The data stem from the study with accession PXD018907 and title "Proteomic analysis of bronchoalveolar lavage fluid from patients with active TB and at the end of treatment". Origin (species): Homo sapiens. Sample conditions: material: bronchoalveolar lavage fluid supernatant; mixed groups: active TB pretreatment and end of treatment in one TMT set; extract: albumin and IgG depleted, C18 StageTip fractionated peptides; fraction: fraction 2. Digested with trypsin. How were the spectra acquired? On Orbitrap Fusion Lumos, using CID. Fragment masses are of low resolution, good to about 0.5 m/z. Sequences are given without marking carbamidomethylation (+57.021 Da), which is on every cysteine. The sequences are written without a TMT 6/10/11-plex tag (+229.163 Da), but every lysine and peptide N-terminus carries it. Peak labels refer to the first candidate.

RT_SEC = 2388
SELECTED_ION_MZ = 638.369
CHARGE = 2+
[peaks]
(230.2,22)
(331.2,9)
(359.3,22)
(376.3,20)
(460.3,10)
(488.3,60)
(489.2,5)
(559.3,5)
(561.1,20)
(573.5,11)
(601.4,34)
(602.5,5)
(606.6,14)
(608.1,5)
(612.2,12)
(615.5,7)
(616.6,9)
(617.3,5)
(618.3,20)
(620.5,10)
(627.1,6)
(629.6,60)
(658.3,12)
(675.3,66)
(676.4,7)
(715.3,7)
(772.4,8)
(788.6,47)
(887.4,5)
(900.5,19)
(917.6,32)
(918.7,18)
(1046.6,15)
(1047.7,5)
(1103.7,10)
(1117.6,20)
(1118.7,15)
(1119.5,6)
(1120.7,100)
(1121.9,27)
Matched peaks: 376.3 is y1 +K, 561.1 is y3 +GQ, 618.3 is y4 +G, 675.3 is y5 +G, 788.6 is y6 +I, 917.6 is y7 +E, 359.3 is b1 +E, 488.3 is b2 +E, 601.4 is b3 +I, 658.3 is b4 +G, 715.3 is b5 +G, 772.4 is b6 +G, 900.5 is b7 +Q, 331.2 is a1, 460.3 is a2, 573.5 is a3, 629.6 is parent-H2O++, 489.2 is b2 M+1, 602.5 is b3 M+1, 676.4 is y5 M+1, 918.7 is y7 M+1
Likeliest peptide: EEIGGGQK (0.99)
Modified residues: only the fixed ones; Share of listed intensity explained: 62%; Protein's organism: Homo sapiens; Neutral mass: 1274.723 Da; Cleavage: one end was not made by the enzyme